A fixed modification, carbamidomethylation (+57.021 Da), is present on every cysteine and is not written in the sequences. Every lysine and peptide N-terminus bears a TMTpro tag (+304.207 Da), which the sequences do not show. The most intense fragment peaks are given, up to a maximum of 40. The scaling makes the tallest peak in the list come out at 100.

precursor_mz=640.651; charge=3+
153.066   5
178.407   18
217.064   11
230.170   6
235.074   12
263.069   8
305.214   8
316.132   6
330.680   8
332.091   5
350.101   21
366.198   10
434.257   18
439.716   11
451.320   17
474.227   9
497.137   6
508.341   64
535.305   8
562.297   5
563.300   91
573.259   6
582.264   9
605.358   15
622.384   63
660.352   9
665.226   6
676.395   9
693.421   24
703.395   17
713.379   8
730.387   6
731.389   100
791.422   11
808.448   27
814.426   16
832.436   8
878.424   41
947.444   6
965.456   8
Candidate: EEPAM[+15.9949]SM[+15.9949]DANGK
Reliability: secure, 99%
Monoisotopic mass: 1918.9262 Da | Share of listed intensity explained: 86% | Cleavages seen: 11 of 11 | Neutral mass: 1918.931 Da
Fragment annotation:
| m/z | ion |
|---|---|
| 451.320 | y1 +K |
| 508.341 | y2 +G |
| 622.384 | y3 +N |
| 693.421 | y4 +A |
| 808.448 | y5 +D |
| 434.257 | b1 +E |
| 563.300 | b2 +E |
| 660.352 | b3 +P |
| 731.389 | b4 +A |
| 878.424 | b5 +M[+15.9949] |
| 965.456 | b6 +S |
| 605.358 | y3-NH3 |
| 676.395 | y4-NH3 |
| 791.422 | y5-NH3 |
| 713.379 | b4-H2O |
| 814.426 | b5-CH4SO |
| 947.444 | b6-H2O |
| 535.305 | a2 |
| 703.395 | a4 |
| 217.064 | internal M[+15.9949]S-H2O |
| 235.074 | internal M[+15.9949]S |
| 263.069 | internal M[+15.9949]D |
| 316.132 | internal PAM[+15.9949] |
| 332.091 | internal SM[+15.9949]D-H2O |
| 350.101 | internal SM[+15.9949]D |
| 497.137 | internal M[+15.9949]SM[+15.9949]D |
| 665.226 | internal PAM[+15.9949]SM[+15.9949]D |
| 305.214 | intact tag |

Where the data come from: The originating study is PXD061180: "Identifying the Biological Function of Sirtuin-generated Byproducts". Sample from Homo sapiens. HCT116 NP-40 lysates treated 30 min with 1 mM metabolite or water, heated 48-58 °C, soluble fraction pooled, SP3 trypsin/LysC digestion, TMTpro labelling, basic RP fractionation (12 fractions), nanoLC-MS/MS on Orbitrap Fusion Lumos, HCD MS2. Experimental condition: strain: HCT116; material: cell lysate; extract: soluble fraction after 48-58 °C heat gradient; multiplexed treatments: water control, O-acetyl-ADP-ribose, ADP-ribose, nicotinamide, NAD, AMP (1 mM each). Proteolytic enzyme: trypsin. Acquisition: HCD on Orbitrap Fusion Lumos.